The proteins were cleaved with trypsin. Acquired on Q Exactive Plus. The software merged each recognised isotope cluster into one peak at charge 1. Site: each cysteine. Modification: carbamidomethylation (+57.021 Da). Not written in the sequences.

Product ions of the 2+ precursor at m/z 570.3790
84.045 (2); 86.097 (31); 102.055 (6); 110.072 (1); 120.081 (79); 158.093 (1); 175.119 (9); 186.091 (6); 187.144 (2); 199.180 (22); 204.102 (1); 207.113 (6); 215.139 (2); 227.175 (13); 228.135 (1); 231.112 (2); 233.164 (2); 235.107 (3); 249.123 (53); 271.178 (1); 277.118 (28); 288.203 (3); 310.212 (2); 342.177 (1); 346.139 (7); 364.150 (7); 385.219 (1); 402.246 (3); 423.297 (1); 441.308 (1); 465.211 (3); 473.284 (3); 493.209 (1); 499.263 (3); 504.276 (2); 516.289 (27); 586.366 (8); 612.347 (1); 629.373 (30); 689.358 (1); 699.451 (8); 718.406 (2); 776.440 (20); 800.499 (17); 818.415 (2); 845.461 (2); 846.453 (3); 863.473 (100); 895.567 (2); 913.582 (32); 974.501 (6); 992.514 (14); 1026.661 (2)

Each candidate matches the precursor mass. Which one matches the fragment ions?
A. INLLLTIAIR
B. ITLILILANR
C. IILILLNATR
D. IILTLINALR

The answer is IILTLINALR, option D. Matched fragment ions of the b and y series: 4 for A, 7 for B, 5 for C and 10 for D.

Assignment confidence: 95%
Annotation: [(86.10, "imm(L/I)"), (158.09, "y1-NH3+"), (175.12, "y1+"), (199.18, "a2+"), (227.18, "b2+"), (271.18, "y2-NH3+"), (288.20, "y2+"), (423.30, "b4-H2O+"), (441.31, "b4+"), (473.28, "y4+"), (586.37, "y5+"), (699.45, "y6+"), (800.50, "y7+"), (895.57, "y8-H2O+"), (913.58, "y8+"), (1026.66, "y9+")]